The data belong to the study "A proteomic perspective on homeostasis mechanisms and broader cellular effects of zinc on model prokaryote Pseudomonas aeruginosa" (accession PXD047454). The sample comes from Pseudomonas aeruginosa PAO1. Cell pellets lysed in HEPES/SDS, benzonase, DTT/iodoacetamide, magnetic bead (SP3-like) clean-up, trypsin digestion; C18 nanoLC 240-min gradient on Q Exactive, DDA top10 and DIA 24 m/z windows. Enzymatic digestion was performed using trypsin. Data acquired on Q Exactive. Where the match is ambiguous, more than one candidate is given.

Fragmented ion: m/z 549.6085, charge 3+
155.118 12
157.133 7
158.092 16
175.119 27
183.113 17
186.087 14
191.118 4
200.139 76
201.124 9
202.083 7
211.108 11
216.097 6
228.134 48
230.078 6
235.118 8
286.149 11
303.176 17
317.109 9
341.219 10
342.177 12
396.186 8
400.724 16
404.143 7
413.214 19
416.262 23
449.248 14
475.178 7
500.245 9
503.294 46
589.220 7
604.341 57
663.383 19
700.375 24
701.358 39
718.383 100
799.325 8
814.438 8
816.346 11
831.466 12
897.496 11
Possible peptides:
* NLNASSNDLNTSLQR (near certain, 99%)
Elemental formula: C65H111N23O27
Theoretical neutral mass: 1645.8020 Da
Error: +1.0 ppm
Share of listed intensity explained: 85%
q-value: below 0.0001
Protein's organism: Pseudomonas aeruginosa
What each peak is:
y1-NH3: 158.092
y1: 175.119
int SL-H2O: 183.113
int NA: 186.087
a2: 200.139
int SL: 201.124
int SN: 202.083
b2-NH3: 211.108
int NT: 216.097
b2: 228.134
int ND: 230.078
y2-NH3: 286.149
y2: 303.176
int SND: 317.109
b3: 342.177
b4-NH3: 396.186
int SSND: 404.143
b4: 413.214
y3: 416.262
b5: 500.245
y4: 503.294
y5: 604.341
y6-H2O: 700.375
y6-NH3: 701.358
y6: 718.383
b8-NH3: 799.325
y7-NH3: 814.438
b8: 816.346
y7: 831.466